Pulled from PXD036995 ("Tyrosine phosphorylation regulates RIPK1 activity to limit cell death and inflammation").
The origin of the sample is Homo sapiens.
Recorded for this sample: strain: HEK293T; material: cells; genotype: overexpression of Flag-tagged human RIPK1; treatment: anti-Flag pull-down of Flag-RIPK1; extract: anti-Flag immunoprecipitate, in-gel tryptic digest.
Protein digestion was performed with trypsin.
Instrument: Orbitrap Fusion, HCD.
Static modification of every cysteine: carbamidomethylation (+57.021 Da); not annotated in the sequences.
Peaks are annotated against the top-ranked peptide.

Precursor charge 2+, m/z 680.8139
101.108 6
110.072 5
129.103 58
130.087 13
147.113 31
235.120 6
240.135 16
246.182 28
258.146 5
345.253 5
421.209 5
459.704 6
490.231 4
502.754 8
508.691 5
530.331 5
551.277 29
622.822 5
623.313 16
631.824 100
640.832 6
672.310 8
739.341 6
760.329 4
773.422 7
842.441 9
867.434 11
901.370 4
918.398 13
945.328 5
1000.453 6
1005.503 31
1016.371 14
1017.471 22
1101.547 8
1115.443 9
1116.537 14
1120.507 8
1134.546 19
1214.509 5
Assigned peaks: 147.113: y1; 246.182: y2; 345.253: y3; 530.331: y5; 773.422: y7; 258.146: b2; 421.209: b3; 945.328: b7; 1016.371: b8; 508.691: b8^2; 1115.443: b9; 1214.509: b10; 129.103: y1-H2O; 130.087: y1-NH3; 842.441: y8-H3PO4; 1005.503: y9-H3PO4; 1134.546: y10-H3PO4; 240.135: b2-H2O; 490.231: b4-H3PO4; 918.398: b8-H3PO4; 459.704: b8-H3PO4^2; 1017.471: b9-H3PO4; 1116.537: b10-H3PO4; 101.108: a1; 631.824: p-H3PO4^2
What it could be:
1) KEYS[+79.9663]NENAVVK - 98%
Intensity explained: 77% | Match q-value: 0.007 | Protein match: Receptor-interacting serine/threonine-protein kinase 1 (RIPK1, Q13546) | Location: 306-316 | Taxon: Homo sapiens